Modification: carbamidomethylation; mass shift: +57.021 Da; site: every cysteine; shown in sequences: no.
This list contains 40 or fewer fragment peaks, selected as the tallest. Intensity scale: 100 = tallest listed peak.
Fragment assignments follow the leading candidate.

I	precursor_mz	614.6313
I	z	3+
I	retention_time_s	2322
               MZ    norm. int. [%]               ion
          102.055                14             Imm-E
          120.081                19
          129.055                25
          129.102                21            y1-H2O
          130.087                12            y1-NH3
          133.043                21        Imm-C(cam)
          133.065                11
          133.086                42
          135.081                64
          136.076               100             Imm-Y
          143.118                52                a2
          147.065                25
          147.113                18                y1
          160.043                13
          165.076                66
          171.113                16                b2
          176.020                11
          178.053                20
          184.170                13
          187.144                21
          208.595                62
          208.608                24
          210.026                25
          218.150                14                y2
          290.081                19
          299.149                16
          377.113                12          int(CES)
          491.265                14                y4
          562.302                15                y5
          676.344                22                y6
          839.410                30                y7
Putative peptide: AVCESLETLYNACLAK
Assignment confidence: strong
Elemental formula: C78H128N20O27S2
Precursor mass error: +1.2 ppm
Backbone bonds with an ion: 7 of 15
Observed mass: 1840.872 Da

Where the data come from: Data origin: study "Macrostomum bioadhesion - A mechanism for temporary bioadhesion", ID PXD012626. This one is from Macrostomum lignano. The sample: strain: DV1; material: adhesive footprints. Digestion protease: trypsin. The spectra come from Q Exactive, and fragmentation was by HCD.